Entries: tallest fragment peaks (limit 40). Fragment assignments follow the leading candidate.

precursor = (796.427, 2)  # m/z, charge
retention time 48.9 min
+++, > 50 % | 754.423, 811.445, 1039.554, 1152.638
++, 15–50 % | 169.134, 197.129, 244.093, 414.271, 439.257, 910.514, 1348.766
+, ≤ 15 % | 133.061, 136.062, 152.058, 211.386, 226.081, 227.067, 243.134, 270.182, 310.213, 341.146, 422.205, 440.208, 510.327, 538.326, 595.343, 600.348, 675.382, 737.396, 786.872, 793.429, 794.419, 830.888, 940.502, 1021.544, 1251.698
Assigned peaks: 600.348 -> y6 | 754.423 -> y8 +PG | 811.445 -> y9 +G | 910.514 -> y10 +V | 1039.554 -> y11 +E | 1152.638 -> y12 +I | 1251.698 -> y13 +V | 1348.766 -> y14 +P | 244.093 -> b2 +DQ | 341.146 -> b3 +P | 737.396 -> y8-NH3 | 793.429 -> y9-H2O | 794.419 -> y9-NH3 | 1021.544 -> y11-H2O | 226.081 -> b2-H2O | 227.067 -> b2-NH3 | 422.205 -> b4-H2O | 169.134 -> internal-PV-CO | 197.129 -> internal-PV | 243.134 -> internal-IE | 310.213 -> internal-PVI | 439.257 -> internal-PVIE | 538.326 -> internal-PVIEV | 595.343 -> internal-PVIEVG
First choice: DQPVIEVGPGPGGLTR
Confidence in the match: almost certain, 99%
PTMs: none
Formula: C69H114N20O23
Bond coverage: 8 of 15
From protein: Ribosomal RNA small subunit methyltransferase A (rsmA, Q57E58)
Residues: 47-62

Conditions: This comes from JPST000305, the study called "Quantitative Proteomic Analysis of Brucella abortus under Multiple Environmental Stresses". The material is from Brucella abortus. Sample details: strain: 104-M; material: cells. Proteins were proteolysed with trypsin. Analysis was carried out on Q Exactive.